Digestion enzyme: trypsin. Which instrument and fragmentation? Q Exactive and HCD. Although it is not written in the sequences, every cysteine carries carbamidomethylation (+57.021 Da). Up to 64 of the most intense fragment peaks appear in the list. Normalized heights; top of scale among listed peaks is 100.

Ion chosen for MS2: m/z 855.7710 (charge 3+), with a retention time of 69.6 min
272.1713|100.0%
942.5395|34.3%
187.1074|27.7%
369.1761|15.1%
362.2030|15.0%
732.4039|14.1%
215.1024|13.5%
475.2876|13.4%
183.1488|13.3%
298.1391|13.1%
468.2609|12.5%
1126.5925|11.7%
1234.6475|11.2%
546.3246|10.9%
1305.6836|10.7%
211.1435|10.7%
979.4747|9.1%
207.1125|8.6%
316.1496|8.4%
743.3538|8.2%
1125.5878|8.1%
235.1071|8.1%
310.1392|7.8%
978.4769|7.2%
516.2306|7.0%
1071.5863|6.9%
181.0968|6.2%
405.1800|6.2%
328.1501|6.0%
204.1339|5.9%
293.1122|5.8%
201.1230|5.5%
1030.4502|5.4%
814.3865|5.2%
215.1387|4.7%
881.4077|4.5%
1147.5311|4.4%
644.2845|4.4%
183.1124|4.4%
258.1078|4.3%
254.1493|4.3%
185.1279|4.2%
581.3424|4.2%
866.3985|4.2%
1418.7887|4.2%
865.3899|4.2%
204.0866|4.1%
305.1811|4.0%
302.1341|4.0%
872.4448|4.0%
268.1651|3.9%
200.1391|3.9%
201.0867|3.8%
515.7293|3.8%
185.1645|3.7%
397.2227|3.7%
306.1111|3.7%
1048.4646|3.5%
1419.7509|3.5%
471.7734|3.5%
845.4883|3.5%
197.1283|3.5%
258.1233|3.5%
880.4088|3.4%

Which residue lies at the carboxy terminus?
Lysine, symbol K.

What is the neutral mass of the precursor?
2564.291 Da, where the mass equals 3 times (m/z − 1.00728).

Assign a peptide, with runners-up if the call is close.
DVTAEQVASM[Oxidation]VIAYEPIWAIGTGK
Match confidence: 99%

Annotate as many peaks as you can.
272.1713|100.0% ?
942.5395|34.3% y9
187.1074|27.7% a2
369.1761|15.1% b4-H2O
362.2030|15.0% y4
732.4039|14.1% y7
215.1024|13.5% b2
475.2876|13.4% y5
183.1488|13.3% internal-PI-CO
298.1391|13.1% b3-H2O
468.2609|12.5% internal-PIWA
1126.5925|11.7% ?
1234.6475|11.2% y11
546.3246|10.9% y6
1305.6836|10.7% y12
211.1435|10.7% internal-PI
979.4747|9.1% ?
207.1125|8.6% internal-AY-CO
316.1496|8.4% b3
743.3538|8.2% b7
1125.5878|8.1% y21(2+)
235.1071|8.1% internal-AY
310.1392|7.8% ?
978.4769|7.2% ?
516.2306|7.0% b5
1071.5863|6.9% y10
181.0968|6.2% ?
405.1800|6.2% internal-VASM[Oxidation]
328.1501|6.0% ?
204.1339|5.9% y2
293.1122|5.8% internal-YE
201.1230|5.5% internal-VT
1030.4502|5.4% b10-H2O
814.3865|5.2% b8
215.1387|4.7% ?
881.4077|4.5% ?
1147.5311|4.4% b11
644.2845|4.4% b6
183.1124|4.4% internal-VT-H2O
258.1078|4.3% internal-EQ
254.1493|4.3% ?
185.1279|4.2% internal-IA
581.3424|4.2% internal-PIWAI
866.3985|4.2% ?
1418.7887|4.2% ?
865.3899|4.2% ?
204.0866|4.1% ?
305.1811|4.0% y3
302.1341|4.0% internal-TAE
872.4448|4.0% ?
268.1651|3.9% ?
200.1391|3.9% ?
201.0867|3.8% internal-AE
515.7293|3.8% ?
185.1645|3.7% ?
397.2227|3.7% internal-PIW
306.1111|3.7% internal-ASM[Oxidation]
1048.4646|3.5% b10
1419.7509|3.5% ?
471.7734|3.5% y9(2+)
845.4883|3.5% y8
197.1283|3.5% ?
258.1233|3.5% internal-WA
880.4088|3.4% ?

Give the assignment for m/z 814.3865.
Peak m/z 814.3865 -> b8: the first 8 residues (DVTAEQVA), charge 1+.

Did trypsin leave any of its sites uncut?
No.

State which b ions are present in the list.
b2, b3, b5, b6, b7, b8, b10 and b11.

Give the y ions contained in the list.
y2, y3, y4, y5, y6, y7, y8, y9, y10, y11, y12 and y21.